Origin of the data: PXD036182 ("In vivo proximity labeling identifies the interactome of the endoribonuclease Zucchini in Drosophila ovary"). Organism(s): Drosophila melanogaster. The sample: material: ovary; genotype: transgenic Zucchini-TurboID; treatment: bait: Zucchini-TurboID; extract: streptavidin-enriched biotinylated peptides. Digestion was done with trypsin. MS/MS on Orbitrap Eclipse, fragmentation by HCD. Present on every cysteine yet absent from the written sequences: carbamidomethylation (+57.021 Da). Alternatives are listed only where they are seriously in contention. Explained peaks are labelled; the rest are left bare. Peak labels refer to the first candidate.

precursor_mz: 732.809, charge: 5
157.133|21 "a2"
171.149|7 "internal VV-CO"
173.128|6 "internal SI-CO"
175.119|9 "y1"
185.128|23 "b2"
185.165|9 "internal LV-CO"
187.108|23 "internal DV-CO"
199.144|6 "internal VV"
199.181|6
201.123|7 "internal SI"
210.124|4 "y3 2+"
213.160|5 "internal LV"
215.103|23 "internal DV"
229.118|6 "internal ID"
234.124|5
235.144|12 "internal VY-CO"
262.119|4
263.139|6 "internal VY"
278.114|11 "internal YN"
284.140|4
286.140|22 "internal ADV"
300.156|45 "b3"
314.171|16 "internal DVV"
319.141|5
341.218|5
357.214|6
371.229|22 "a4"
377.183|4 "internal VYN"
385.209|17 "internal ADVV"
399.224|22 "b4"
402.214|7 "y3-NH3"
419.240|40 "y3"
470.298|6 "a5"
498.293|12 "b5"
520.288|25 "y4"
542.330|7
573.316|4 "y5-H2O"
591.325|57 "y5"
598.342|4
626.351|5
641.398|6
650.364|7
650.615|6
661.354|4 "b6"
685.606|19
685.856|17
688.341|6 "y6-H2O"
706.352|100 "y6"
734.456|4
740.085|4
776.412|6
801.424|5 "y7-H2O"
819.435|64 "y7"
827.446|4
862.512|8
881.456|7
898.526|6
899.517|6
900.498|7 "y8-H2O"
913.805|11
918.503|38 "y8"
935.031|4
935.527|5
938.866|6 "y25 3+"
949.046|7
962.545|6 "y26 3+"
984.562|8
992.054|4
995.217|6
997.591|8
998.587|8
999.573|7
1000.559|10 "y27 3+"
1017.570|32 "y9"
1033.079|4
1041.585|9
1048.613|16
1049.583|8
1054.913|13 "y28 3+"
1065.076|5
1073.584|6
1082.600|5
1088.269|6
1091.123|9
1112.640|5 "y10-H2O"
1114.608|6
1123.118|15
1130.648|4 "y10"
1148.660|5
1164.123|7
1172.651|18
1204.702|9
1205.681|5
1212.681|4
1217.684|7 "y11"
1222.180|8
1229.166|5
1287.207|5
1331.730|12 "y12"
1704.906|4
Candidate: IADVVYNASNNELVRTKTLVKNSIVVIDATPFR (confident, 99%)
Elemental formula: C163H271N45O50
Calculated mass: 3659.0046 Da
Measured neutral mass: 3659.009 Da